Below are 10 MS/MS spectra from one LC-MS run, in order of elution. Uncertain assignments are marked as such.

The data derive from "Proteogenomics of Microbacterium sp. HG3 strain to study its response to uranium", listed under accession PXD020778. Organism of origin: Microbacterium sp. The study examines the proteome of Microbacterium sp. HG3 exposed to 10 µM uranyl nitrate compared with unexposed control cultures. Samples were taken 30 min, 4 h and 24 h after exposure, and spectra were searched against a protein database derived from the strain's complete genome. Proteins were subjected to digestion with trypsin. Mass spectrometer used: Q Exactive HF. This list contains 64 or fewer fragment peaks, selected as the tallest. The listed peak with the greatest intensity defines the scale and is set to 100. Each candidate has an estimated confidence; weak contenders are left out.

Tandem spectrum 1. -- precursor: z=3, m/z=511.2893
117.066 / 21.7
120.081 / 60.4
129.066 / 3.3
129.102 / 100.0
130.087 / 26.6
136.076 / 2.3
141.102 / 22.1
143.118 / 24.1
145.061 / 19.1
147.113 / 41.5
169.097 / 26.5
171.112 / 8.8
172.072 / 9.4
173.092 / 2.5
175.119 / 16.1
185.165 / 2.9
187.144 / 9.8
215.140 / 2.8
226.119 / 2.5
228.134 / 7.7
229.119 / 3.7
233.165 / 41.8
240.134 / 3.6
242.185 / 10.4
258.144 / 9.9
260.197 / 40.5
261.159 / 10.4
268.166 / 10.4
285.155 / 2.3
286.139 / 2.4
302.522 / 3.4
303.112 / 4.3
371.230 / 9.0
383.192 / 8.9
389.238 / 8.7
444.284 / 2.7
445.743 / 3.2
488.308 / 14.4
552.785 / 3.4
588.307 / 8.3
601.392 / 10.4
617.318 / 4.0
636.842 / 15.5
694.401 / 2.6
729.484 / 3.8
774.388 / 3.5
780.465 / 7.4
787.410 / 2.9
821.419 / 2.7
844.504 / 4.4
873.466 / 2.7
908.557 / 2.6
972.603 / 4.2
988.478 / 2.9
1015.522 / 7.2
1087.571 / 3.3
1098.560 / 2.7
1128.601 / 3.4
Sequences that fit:
1. SGLNGMKDKLVELK (prob. 0.99)
Theoretical neutral mass: 1530.8440 Da
Order not shown by the fragments: S1-G2, N4-M6
Peak labels: 147.113 is y1 +K | 260.197 is y2 +L | 389.238 is y3 +E | 488.308 is y4 +V | 601.392 is y5 +L | 729.484 is y6 +K | 844.504 is y7 +D | 972.603 is y8 +K | 694.401 is y12^2 | 145.061 is b2 +SG | 258.144 is b3 +L | 636.842 is b12^2 | 129.102 is y1-H2O | 130.087 is y1-NH3 | 242.185 is y2-H2O | 371.230 is y3-H2O | 240.134 is b3-H2O | 117.066 is a2 | 285.155 is internal-GLN | 303.112 is internal-NGM

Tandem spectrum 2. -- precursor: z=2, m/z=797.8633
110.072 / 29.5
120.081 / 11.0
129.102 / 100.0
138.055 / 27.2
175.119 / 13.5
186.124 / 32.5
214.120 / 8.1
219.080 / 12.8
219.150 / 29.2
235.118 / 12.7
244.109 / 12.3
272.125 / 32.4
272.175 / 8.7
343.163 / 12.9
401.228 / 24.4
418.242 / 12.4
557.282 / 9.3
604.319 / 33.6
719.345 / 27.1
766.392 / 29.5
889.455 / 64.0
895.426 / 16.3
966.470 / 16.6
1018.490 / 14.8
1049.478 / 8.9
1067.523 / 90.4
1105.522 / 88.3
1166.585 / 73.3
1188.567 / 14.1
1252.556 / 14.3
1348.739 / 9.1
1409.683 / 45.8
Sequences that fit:
1. GDVAM[Oxidation]SEGLDWATAR (prob. 0.99)
Theoretical neutral mass: 1593.7093 Da
Order not shown by the fragments: G1-V3, G8-L9, A12-A14
Peak labels: 175.119 is y1 +R | 418.242 is y4 +ATA | 604.319 is y5 +W | 719.345 is y6 +D | 889.455 is y8 +GL | 1018.490 is y9 +E | 1105.522 is y10 +S | 1252.556 is y11 +M[Oxidation] | 272.125 is b3 +GDV | 343.163 is b4 +A | 1188.567 is y11-CH4SO

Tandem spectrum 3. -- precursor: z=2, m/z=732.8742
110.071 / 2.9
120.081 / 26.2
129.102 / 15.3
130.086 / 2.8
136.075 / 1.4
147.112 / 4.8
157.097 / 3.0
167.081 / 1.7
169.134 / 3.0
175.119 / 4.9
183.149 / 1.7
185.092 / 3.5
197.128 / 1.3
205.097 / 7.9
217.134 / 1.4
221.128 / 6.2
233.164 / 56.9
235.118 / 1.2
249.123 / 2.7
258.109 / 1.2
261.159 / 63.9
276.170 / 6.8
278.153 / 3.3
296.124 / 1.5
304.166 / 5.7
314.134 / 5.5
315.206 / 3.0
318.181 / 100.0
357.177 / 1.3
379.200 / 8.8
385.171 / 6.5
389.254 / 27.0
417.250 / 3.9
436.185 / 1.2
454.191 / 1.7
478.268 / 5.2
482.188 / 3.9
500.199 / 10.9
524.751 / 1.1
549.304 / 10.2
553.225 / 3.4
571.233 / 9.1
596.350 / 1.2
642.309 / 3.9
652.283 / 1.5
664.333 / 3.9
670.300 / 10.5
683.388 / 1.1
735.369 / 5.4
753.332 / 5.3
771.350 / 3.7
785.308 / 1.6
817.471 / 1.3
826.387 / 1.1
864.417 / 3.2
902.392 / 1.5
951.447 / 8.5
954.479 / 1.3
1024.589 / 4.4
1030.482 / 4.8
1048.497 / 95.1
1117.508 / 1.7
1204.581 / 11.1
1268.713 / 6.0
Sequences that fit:
1. IFGVPSEADAVTMK (prob. 0.99)
Theoretical neutral mass: 1463.7330 Da
Order not shown by the fragments: I1-F2
Peak labels: 147.112 is y1 +K | 278.153 is y2 +M | 379.200 is y3 +T | 478.268 is y4 +V | 549.304 is y5 +A | 664.333 is y6 +D | 735.369 is y7 +A | 864.417 is y8 +E | 951.447 is y9 +S | 1048.497 is y10 +P | 524.751 is y10^2 | 1204.581 is y12 +GV | 261.159 is b2 +IF | 318.181 is b3 +G | 417.250 is b4 +V | 129.102 is y1-H2O | 130.086 is y1-NH3 | 1030.482 is y10-H2O | 233.164 is a2 | 389.254 is a4 | 157.097 is internal-GV | 167.081 is internal-PS-H2O | 169.134 is internal-VP-CO | 185.092 is internal-PS | 197.128 is internal-VP | 205.097 is internal-FG | 258.109 is internal-ADA | 296.124 is internal-PSE-H2O | 304.166 is internal-FGV | 314.134 is internal-PSE | 357.177 is internal-ADAV | 385.171 is internal-PSEA | 500.199 is internal-PSEAD | 571.233 is internal-PSEADA | 120.081 is imm. F

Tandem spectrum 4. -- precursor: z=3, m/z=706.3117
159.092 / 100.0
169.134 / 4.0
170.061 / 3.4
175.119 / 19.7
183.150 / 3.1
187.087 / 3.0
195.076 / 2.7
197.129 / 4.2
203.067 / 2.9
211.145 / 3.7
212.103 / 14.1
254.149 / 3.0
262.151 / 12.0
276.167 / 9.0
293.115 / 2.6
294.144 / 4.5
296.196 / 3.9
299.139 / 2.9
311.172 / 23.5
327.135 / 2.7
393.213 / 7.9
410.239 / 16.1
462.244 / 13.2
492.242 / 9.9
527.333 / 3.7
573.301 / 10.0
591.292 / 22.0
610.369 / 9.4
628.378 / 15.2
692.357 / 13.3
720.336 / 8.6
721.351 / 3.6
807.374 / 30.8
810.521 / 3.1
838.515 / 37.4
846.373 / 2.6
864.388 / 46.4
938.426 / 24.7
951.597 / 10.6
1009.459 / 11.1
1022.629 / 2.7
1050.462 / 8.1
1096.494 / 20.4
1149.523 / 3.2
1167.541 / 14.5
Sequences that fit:
1. NPVVYYESDWGSEEWTR (prob. 0.99)
Theoretical neutral mass: 2115.9174 Da
Order not shown by the fragments: N1-P2, Y6-D9
Peak labels: 175.119 is y1 +R | 276.167 is y2 +T | 462.244 is y3 +W | 591.292 is y4 +E | 720.336 is y5 +E | 807.374 is y6 +S | 864.388 is y7 +G | 1050.462 is y8 +W | 212.103 is b2 +NP | 311.172 is b3 +V | 410.239 is b4 +V | 573.301 is b5 +Y | 846.373 is y7-H2O | 195.076 is b2-NH3 | 294.144 is b3-NH3 | 393.213 is b4-NH3 | 169.134 is internal-PV-CO | 197.129 is internal-PV | 203.067 is internal-SD | 293.115 is internal-YE | 296.196 is internal-PVV | 299.139 is internal-YY-CO | 327.135 is internal-YY | 159.092 is imm. W
Probable second peptide in the scan: RISVATPLLASAMDTVTESR, charge 3, m/z 706.71; its peaks: 262.151 is y2 | 492.242 is y4 | 527.333 is b5 | 628.378 is b6 | 692.357 is y6 | 838.515 is b8 | 938.426 is y8 | 951.597 is b9 | 1009.459 is y9 | 1096.494 is y10

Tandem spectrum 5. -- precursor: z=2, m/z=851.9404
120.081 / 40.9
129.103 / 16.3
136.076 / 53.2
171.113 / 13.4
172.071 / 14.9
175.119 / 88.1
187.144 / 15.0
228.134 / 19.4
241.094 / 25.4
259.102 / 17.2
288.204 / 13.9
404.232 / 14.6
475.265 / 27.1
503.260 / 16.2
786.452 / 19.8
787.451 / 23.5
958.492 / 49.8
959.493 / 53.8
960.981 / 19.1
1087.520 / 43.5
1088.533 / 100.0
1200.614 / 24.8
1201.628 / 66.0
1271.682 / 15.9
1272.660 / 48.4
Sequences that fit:
1. GFGGLAIEGDGAQIELR (prob. 0.90)
Theoretical neutral mass: 1701.8686 Da
Order not shown by the fragments: G1-L5, G9-D10, G11-E15
Peak labels: 175.119 is y1 +R | 288.204 is y2 +L | 786.452 is y7 | 958.492 is y9 +GD | 1087.520 is y10 +E | 1200.614 is y11 +I | 1271.682 is y12 +A | 503.260 is b6 | 475.265 is a6 | 228.134 is internal-GGL | 120.081 is imm. F | 959.493 is y9 isotope

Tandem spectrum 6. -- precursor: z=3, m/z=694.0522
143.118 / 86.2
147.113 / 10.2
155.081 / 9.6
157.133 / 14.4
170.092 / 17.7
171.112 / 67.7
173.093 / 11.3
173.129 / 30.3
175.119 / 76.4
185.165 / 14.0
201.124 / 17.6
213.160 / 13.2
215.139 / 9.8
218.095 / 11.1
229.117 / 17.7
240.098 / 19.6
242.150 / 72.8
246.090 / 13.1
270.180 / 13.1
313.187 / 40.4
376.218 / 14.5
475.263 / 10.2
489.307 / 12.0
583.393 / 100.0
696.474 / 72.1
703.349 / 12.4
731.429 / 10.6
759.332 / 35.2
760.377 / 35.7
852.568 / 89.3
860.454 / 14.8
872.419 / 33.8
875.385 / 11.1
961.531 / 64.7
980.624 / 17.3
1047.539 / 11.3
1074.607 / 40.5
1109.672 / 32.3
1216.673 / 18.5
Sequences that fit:
1. LC[Carbamidomethyl]AEEGVIVEQGVLPLVVR (prob. 0.90)
Theoretical neutral mass: 2079.1398 Da
Order not shown by the fragments: L1-V7, G12-V13, P15-V18
Peak labels: 175.119 is y1 +R | 583.393 is y5 | 696.474 is y6 +L | 852.568 is y8 +GV | 980.624 is y9 +Q | 1109.672 is y10 +E | 759.332 is b7 | 872.419 is b8 +I | 270.180 is internal-GVI

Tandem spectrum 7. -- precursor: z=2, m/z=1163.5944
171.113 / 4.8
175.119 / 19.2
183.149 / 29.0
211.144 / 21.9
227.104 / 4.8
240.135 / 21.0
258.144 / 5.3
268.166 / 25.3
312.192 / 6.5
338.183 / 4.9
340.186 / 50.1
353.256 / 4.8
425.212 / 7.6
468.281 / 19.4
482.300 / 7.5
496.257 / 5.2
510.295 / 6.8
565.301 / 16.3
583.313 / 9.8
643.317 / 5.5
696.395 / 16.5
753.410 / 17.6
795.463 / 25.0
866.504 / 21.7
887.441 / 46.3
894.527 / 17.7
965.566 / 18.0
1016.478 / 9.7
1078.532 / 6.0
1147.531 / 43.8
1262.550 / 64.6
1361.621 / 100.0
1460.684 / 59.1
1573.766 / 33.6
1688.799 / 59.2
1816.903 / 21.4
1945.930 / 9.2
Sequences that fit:
1. GLPLEKDLVVDMEPFFASYR (prob. 0.99)
Theoretical neutral mass: 2325.1715 Da
Order not shown by the fragments: G1-L2, P14-F15
Peak labels: 175.119 is y1 +R | 338.183 is y2 +Y | 425.212 is y3 +S | 496.257 is y4 +A | 643.317 is y5 +F | 887.441 is y7 +PF | 1016.478 is y8 +E | 1147.531 is y9 +M | 1262.550 is y10 +D | 1361.621 is y11 +V | 1460.684 is y12 +V | 1573.766 is y13 +L | 1688.799 is y14 +D | 1816.903 is y15 +K | 1945.930 is y16 +E | 1078.532 is y18^2 +PL | 171.113 is b2 +GL | 268.166 is b3 +P | 510.295 is b5 +LE | 753.410 is b7 +KD | 866.504 is b8 +L | 965.566 is b9 +V | 482.300 is a5 | 183.149 is internal-LP-CO | 211.144 is internal-LP | 227.104 is internal-EP | 240.135 is internal-EK-H2O | 258.144 is internal-EK | 340.186 is internal-PLE | 468.281 is internal-PLEK | 696.395 is internal-PLEKDL

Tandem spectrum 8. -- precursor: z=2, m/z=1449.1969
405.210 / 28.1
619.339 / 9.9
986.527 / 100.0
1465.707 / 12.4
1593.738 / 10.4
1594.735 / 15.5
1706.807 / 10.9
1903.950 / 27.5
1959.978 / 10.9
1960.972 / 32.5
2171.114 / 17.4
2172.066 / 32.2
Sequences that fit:
1. GFDTFC[Carbamidomethyl]PLGPVIETDFDPAQATIETR (prob. 0.60)
Peak labels: 405.210 is y3 +ETR | 619.339 is y5 +TI | 986.527 is y9 | 1593.738 is y14 | 1706.807 is y15 +I | 1959.978 is y18 +GPV | 1594.735 is y14 isotope

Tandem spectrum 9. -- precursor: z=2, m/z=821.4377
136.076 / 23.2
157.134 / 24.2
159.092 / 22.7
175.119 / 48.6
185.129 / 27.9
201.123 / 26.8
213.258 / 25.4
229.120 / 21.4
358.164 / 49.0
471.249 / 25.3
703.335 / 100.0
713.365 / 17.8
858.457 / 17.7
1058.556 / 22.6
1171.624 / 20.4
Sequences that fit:
1. DIEILELLGGDDALR (prob. 0.99)
Theoretical neutral mass: 1640.8621 Da
Order not shown by the fragments: D1-I2, G9-L14
Peak labels: 175.119 is y1 +R | 703.335 is y7 | 1058.556 is y10 +ELL | 1171.624 is y11 +L | 229.120 is b2 +DI | 358.164 is b3 +E | 471.249 is b4 +I | 713.365 is b6 +LE | 201.123 is a2 | 157.134 is internal-AL-CO | 185.129 is internal-AL

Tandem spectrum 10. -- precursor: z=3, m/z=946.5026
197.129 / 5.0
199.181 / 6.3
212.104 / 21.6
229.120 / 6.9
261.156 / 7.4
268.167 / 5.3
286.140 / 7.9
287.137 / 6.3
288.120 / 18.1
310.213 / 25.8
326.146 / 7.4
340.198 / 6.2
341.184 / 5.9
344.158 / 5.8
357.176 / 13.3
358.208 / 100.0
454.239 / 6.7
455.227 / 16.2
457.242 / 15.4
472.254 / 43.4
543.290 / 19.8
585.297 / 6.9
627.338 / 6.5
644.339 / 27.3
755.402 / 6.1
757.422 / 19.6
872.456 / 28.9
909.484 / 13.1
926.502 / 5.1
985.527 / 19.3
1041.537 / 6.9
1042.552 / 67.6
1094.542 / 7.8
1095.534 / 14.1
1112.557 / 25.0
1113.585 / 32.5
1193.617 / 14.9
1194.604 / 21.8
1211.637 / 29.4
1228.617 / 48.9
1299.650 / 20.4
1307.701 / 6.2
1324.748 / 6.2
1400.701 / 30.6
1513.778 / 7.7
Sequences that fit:
1. ANTGIQDLLDAVLLTADAGLDLTANPNK (prob. 0.99)
Theoretical neutral mass: 2836.4818 Da
Order not shown by the fragments: A1-T3, D7-L9, N27-K28
Peak labels: 261.156 is y2 +NK | 358.208 is y3 +P | 472.254 is y4 +N | 543.290 is y5 +A | 644.339 is y6 +T | 757.422 is y7 +L | 872.456 is y8 +D | 985.527 is y9 +L | 1042.552 is y10 +G | 1113.585 is y11 +A | 1228.617 is y12 +D | 1299.650 is y13 +A | 1400.701 is y14 +T | 1513.778 is y15 +L | 287.137 is b3 +ANT | 344.158 is b4 +G | 457.242 is b5 +I | 585.297 is b6 +Q | 926.502 is b9 +DLL | 1041.537 is b10 +D | 1112.557 is b11 +A | 1211.637 is b12 +V | 340.198 is y3-H2O | 341.184 is y3-NH3 | 454.239 is y4-H2O | 455.227 is y4-NH3 | 326.146 is b4-H2O | 909.484 is b9-NH3 | 1094.542 is b11-H2O | 1095.534 is b11-NH3 | 1193.617 is b12-H2O | 1194.604 is b12-NH3 | 1307.701 is b13-NH3 | 212.104 is internal-NP | 229.120 is internal-DL | 286.140 is internal-DAV | 288.120 is internal-TAD | 357.176 is internal-IQD